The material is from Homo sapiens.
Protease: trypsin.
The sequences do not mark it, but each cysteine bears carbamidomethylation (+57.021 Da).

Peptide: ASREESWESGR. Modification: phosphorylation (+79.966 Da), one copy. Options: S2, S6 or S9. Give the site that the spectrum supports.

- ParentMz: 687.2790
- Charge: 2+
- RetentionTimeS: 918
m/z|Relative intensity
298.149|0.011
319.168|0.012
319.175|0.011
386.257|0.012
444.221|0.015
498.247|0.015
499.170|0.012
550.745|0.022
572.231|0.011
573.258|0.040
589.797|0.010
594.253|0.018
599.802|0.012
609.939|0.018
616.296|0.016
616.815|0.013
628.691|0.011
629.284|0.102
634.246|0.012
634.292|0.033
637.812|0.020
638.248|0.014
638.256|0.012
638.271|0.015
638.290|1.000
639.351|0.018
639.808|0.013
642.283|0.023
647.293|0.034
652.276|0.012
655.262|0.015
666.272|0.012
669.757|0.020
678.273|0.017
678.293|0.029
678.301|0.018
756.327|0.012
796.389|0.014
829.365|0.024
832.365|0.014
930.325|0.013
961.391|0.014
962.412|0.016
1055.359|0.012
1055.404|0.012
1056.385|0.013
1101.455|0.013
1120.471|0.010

There is a fit between y3+ at 319.175, y5+ at 634.292 and b8+ at 1055.404 and S6, and none between y3+ at 319.175, y5+ at 634.292 and b8+ at 1055.404 and S9. S6 accounts for b4+ at 444.221, b5+ at 573.258 and y7+ at 930.325, which S2 cannot do. S6 is the site: ASREES[+79.9663]WESGR.

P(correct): 98%
Peaks accounted for: 298.149 is b3-NH3+, 319.175 is y3+, 444.221 is b4+, 573.258 is b5+, 616.296 is y5-H2O+, 634.292 is y5+, 638.290 is prec-H3PO4++, 642.283 is b6-H3PO4+, 678.273 is prec-H2O++, 832.365 is y7-H3PO4+, 930.325 is y7+, 961.391 is y8-H3PO4+, 1055.404 is b8+, 1101.455 is b10-H3PO4+